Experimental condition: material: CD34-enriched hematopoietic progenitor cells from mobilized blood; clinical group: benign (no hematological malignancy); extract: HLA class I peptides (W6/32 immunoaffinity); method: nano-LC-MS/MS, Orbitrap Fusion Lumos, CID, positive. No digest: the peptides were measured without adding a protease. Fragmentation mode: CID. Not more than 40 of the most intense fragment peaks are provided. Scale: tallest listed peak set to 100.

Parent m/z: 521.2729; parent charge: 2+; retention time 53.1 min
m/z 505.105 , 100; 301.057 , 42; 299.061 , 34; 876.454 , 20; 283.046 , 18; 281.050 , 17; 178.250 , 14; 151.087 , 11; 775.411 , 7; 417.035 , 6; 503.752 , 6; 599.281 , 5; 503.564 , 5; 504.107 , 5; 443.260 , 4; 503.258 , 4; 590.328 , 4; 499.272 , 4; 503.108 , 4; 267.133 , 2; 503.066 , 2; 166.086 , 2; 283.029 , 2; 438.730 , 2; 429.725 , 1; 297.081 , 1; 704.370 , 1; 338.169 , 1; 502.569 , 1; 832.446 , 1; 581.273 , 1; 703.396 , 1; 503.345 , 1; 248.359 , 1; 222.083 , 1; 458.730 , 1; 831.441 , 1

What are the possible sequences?
KTNVFNATF, probability 0.99

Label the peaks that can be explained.
y1 166.086
y2 267.133
y3 338.169
b8-18^2+ 429.725
b8^2+ 438.730
b4 443.260
y5-18 581.273
b5 590.328
y5 599.281
b6 704.370
b7 775.411
b8 876.454

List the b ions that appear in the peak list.
b4, b5, b6, b7 and b8.

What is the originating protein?
Beclin-1 (BECN1, Q14457), residues 266 to 274.